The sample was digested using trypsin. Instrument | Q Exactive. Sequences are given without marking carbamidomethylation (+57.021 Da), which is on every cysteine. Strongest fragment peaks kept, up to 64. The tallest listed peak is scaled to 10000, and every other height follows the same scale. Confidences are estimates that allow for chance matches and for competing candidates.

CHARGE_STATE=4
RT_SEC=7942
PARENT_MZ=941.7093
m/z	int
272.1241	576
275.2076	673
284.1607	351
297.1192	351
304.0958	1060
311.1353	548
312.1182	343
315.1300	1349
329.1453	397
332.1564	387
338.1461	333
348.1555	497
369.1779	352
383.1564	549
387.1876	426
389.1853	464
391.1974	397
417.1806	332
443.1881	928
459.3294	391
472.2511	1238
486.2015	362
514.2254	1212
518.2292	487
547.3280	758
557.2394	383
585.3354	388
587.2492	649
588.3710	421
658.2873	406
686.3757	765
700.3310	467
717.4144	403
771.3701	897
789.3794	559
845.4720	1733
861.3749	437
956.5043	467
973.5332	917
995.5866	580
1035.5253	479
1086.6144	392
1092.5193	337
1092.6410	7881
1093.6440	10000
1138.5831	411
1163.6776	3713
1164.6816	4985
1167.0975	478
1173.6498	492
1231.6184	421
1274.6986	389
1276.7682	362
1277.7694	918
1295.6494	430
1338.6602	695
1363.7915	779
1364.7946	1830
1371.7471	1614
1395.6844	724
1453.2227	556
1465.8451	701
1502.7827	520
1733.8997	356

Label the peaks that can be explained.
275.21 = y2 | 459.33 = y4 | 588.37 = y5 | 717.41 = y6 | 845.47 = y8 | 973.53 = y9 | 1086.61 = y10 | 1173.65 = y11 | 1274.70 = y12 | 1371.75 = y13 | 686.38 = y13++ | 1502.78 = y14 | 1035.53 = y19++ | 1338.66 = y24++ | 1395.68 = y25++ | 315.13 = b3 | 443.19 = b4 | 514.23 = b5 | 861.37 = b8 | 956.50 = y9-NH3 | 297.12 = b3-H2O | 272.12 = internal AEA | 311.14 = internal QAE-H2O | 329.15 = internal QAE | 348.16 = internal EAF | 417.18 = internal MPTS

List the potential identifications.
- DAQQAEAFLNSQEYVLSHTEMPTSLQGAEEAIKK (confidence 0.99)

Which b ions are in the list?
b3, b4, b5 and b8.

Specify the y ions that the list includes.
y2, y4, y5, y6, y8, y9, y10, y11, y12, y13, y14, y19, y24 and y25.